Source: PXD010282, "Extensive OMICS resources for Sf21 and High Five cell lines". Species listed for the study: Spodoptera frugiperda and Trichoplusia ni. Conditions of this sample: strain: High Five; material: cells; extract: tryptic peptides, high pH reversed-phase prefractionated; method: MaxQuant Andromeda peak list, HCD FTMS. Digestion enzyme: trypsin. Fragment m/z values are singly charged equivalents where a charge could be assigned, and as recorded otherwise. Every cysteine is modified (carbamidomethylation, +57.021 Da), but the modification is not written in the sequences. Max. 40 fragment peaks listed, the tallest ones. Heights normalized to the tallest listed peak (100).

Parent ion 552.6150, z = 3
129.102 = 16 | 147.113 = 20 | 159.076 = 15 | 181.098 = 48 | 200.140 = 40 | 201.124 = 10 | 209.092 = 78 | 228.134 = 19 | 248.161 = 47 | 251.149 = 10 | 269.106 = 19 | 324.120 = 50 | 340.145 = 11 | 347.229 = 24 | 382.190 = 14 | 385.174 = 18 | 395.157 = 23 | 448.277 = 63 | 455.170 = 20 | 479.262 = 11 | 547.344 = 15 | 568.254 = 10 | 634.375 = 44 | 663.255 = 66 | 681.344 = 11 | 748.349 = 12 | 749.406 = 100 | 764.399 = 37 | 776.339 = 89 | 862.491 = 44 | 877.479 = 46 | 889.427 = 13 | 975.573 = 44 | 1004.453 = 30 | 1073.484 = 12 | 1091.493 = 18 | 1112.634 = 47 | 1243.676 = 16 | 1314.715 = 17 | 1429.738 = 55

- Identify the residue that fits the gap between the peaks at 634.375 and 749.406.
  Peak-to-peak difference 115.031; matches aspartate (D), residue mass 115.027.

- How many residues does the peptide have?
  It contains 15 residues.

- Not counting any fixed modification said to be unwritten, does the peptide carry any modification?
  No, there is none to report.

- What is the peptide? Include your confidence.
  {"EPDAMHLIDSVTVTK": "99%"}

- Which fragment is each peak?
  129.10	y1-H2O
147.11	y1
201.12	VT internal
209.09	b2-H2O
248.16	y2
251.15	HL internal
269.11	MH internal
324.12	b3-H2O
340.15	AMH internal
347.23	y3
382.19	MHL internal
395.16	b4-H2O
448.28	y4
455.17	DAMH internal
479.26	HLID internal
547.34	y5
634.38	y6
663.26	b6-H2O
749.41	y7
776.34	b7-H2O
862.49	y8
889.43	b8-H2O
975.57	y9
1004.45	b9-H2O
1091.49	b10-H2O
1112.63	y10
1243.68	y11
1314.72	y12
1429.74	y13

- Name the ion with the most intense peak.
  At m/z 749.406 the ion is y7, which denotes the last 7 residues (DSVTVTK), charge 1+.

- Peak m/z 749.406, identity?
  The peak at m/z 749.406 comes from y7, that is, the last 7 residues (DSVTVTK), charge 1+.

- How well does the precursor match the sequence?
  From the calculated m/z, 552.6152, an error of -0.3 ppm follows.

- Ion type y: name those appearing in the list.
  y1, y2, y3, y4, y5, y6, y7, y8, y9, y10, y11, y12 and y13.